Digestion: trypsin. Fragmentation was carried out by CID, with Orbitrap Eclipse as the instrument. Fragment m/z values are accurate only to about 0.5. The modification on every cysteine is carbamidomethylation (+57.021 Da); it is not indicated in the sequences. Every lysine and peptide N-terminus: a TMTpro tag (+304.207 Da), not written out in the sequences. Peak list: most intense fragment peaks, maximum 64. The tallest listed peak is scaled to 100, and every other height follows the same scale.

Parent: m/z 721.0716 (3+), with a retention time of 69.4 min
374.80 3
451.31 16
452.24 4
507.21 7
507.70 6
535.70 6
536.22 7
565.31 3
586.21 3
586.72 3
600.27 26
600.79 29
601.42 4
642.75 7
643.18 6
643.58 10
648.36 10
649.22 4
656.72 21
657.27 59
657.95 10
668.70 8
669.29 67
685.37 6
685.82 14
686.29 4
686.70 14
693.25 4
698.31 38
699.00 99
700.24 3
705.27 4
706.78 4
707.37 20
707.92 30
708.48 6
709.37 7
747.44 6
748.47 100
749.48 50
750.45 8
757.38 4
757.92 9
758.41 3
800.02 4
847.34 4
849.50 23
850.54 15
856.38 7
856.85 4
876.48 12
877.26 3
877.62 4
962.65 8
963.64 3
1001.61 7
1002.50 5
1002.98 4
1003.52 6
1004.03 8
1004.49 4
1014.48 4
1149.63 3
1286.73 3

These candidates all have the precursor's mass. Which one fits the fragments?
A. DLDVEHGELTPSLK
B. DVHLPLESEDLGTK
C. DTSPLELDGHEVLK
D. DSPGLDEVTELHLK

A

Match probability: 0.99
Annotation:
ion	m/z
y4	748.47
b9++	657.27
y4 13C	749.48
b10-H2O++	698.31
y10++	707.92
b8++	600.79
y5	849.50
b10++	707.37
y1	451.31
y5 13C	850.54
b5	876.48
b3	648.36
y9++	643.58
y11++	757.92
y6	962.65
b4	747.44
b7++	535.70
b3 13C	649.22
y1 13C	452.24
y6 13C	963.64